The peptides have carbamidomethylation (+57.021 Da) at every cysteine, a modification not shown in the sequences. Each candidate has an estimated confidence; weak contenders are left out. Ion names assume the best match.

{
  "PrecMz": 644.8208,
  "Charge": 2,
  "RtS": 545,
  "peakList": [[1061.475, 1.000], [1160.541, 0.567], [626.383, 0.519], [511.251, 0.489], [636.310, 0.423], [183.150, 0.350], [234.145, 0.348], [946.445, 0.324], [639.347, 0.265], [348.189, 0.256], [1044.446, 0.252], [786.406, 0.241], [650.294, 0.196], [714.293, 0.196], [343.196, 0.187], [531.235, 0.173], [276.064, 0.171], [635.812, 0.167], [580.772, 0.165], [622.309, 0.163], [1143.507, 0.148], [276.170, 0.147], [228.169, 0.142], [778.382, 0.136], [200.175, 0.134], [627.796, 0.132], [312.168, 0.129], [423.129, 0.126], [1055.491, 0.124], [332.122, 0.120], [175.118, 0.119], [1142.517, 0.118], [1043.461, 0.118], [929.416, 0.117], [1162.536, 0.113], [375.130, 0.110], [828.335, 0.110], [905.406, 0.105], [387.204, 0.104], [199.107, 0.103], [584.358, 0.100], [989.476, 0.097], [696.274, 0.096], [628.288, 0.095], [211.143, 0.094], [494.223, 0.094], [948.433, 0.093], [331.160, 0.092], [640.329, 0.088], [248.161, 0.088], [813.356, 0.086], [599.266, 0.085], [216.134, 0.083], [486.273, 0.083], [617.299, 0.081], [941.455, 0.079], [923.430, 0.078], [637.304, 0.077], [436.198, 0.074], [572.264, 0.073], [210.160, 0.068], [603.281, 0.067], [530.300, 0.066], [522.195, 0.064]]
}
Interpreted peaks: 234.145 y2 | 348.189 y3 | 511.251 y4 | 639.347 y5 | 786.406 y6 | 946.445 y7 | 1061.475 y8 | 531.235 y8++ | 1160.541 y9 | 580.772 y9++ | 228.169 b2 | 343.196 b3 | 650.294 b5 | 778.382 b6 | 941.455 b7 | 1055.491 b8 | 1142.517 b9 | 216.134 y2-H2O | 331.160 y3-NH3 | 494.223 y4-NH3 | 622.309 y5-NH3 | 929.416 y7-NH3 | 1043.461 y8-H2O | 1044.446 y8-NH3 | 1143.507 y9-NH3 | 572.264 y9-NH3++ | 210.160 b2-H2O | 211.143 b2-NH3 | 923.430 b7-H2O | 200.175 a2 | 635.812 precursor-H2O++ | 636.310 precursor-NH3++ | 276.064 int DC | 276.170 int FK | 375.130 int VDC | 423.129 int DCF | 436.198 int CFK | 599.266 int CFKY
Leading candidate: KVDCFKYNSK, probability 0.99
Modified residues: only the fixed ones; Molecular formula: C57H89N15O17S; Theoretical neutral mass: 1287.6282 Da; Share of listed intensity explained: 70%; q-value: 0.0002; Order taken from the database: none

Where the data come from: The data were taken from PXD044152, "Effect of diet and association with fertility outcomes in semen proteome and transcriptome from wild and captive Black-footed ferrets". Organism(s): Mustela nigripes. Sample details: material: semen (pooled by diet group); method: C18 nanoLC 60 min, Orbitrap Exploris 480, data-dependent acquisition. The enzyme used for digestion was trypsin.